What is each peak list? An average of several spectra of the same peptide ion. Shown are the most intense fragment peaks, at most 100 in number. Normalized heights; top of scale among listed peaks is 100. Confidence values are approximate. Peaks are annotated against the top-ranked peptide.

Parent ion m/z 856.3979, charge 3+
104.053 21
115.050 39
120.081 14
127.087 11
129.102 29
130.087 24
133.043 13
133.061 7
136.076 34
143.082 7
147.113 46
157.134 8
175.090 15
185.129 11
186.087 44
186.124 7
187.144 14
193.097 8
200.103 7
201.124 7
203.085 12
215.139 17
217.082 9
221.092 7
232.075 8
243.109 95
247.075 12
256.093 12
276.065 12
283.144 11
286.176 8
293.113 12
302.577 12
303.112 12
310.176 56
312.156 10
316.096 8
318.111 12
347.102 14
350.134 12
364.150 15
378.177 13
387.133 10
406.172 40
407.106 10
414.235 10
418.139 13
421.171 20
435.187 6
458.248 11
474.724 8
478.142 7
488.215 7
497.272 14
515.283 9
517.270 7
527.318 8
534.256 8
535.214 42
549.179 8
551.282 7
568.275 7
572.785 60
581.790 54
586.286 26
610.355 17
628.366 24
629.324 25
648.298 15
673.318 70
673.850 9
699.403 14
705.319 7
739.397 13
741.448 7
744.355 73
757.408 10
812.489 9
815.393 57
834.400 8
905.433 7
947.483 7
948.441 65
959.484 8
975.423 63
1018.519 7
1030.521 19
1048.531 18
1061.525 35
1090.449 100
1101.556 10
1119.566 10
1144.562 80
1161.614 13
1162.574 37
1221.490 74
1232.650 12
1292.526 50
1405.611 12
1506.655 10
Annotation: 147.113 is y1 +K, 310.176 is y2 +Y, 586.286 is y4 +EF, 673.318 is y5 +S, 744.355 is y6 +A, 815.393 is y7 +A, 975.423 is y8 +C(+57.02), 488.215 is y8²⁺, 1090.449 is y9 +D, 1221.490 is y10 +M, 1292.526 is y11 +A, 1405.611 is y12 +L, 1506.655 is y13 +T, 115.050 is b1 +(+43.01)-A, 186.087 is b2 +A, 243.109 is b3 +G, 406.172 is b4 +Y, 535.214 is b5 +E, 648.298 is b6 +L, 705.319 is b7 +G, 948.441 is b9 +KD, 474.724 is b9²⁺, 1061.525 is b10 +I, 1162.574 is b11 +T, 581.790 is b11²⁺, 673.850 is b13²⁺ +LA, 129.102 is y1-H2O, 130.087 is y1-NH3, 568.275 is y4-H2O, 1144.562 is b11-H2O, 572.785 is b11-H2O²⁺, 629.324 is b12-H2O²⁺, 378.177 is a4, 143.082 is internal AA, 157.134 is internal LA-CO, 175.090 is internal AM-CO, 185.129 is internal LA, 186.124 is internal GK, 187.144 is internal IT-CO, 193.097 is internal GY-CO, 203.085 is internal AM, 215.139 is internal IT, 217.082 is internal SE, 221.092 is internal GY, 232.075 is internal C(+57.02)A, 247.075 is internal MD, 276.065 is internal DC(+57.02), 286.176 is internal TLA, 293.113 is internal YE, 303.112 is internal C(+57.02)AA, 318.111 is internal AMD, 347.102 is internal DC(+57.02)A, 350.134 is internal GYE, 364.150 is internal SEF, 407.106 is internal MDC(+57.02), 414.235 is internal LGKD, 418.139 is internal DC(+57.02)AA, 421.171 is internal AGYE, 435.187 is internal ASEF, 478.142 is internal AMDC(+57.02), 104.053 is immonium M, 120.081 is immonium F, 133.043 is immonium C(cam), 136.076 is immonium Y
First choice: (+43.01)-AAGYELGKDITLAMDC(+57.02)AASEFYK
Estimated confidence: 0.99
Could also be: none in contention
Modifications: carbamylation on the N-terminus and carbamidomethylation on C16; Theoretical neutral mass: 2566.1720 Da; Intensity explained: 82%

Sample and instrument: Sample from Escherichia coli. Fragmentation: HCD.